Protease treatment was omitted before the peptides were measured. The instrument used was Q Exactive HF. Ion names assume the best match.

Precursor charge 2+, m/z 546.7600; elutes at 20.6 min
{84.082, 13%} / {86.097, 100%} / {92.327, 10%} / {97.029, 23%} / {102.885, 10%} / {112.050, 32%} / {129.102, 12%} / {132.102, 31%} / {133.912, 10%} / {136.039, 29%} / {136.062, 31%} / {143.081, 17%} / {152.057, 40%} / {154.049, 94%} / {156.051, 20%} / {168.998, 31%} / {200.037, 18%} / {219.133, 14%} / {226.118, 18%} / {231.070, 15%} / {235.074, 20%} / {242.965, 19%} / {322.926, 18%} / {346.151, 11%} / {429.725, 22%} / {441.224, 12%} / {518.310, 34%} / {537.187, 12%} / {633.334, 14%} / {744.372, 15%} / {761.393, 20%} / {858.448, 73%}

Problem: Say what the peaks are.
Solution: 235.074 is b2, 429.725 is y7++, 518.310 is y4, 633.334 is y5, 744.372 is y6-NH3, 761.393 is y6, 858.448 is y7

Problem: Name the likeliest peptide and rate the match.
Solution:
#1 SM[+15.9949]PQDFRPV	99%

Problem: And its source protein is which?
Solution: Partitioning defective 6 homolog beta (PARD6B, Q9BYG5), residues 134 to 142.